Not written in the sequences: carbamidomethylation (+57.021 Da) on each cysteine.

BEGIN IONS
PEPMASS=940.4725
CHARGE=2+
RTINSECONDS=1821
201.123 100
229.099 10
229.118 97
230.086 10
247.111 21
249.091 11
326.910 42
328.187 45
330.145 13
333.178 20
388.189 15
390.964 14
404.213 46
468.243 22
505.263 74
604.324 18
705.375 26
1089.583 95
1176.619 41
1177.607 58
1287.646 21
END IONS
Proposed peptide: DIVM[Oxidation]TQSPSSLTVTAGEK
Estimated probability: 99%
Not ruled out: n/a
Modified residues: oxidation on M4
Elemental formula: C78H134N20O31S
Matched intensity: 77%
Bond coverage: 9 of 17
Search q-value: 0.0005
Precursor neutral mass: 1878.930 Da
Order not shown by the fragments: D1-I2, M4-Q6, P8-L11, G16-K18
Fragment ions: a_2 at 201.123 | b_2 at 229.118 | internal VM[Oxidation] at 247.111 | internal M[Oxidation]T at 249.091 | b_3 at 328.187 | y_3 at 333.178 | y_4 at 404.213 | y_5 at 505.263 | y_6 at 604.324 | y_7 at 705.375 | y_11 at 1089.583 | y_12 at 1176.619 | y_13-NH3 at 1287.646

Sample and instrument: Proteins were cut into peptides with trypsin. How were the spectra acquired? On Q Exactive, using HCD.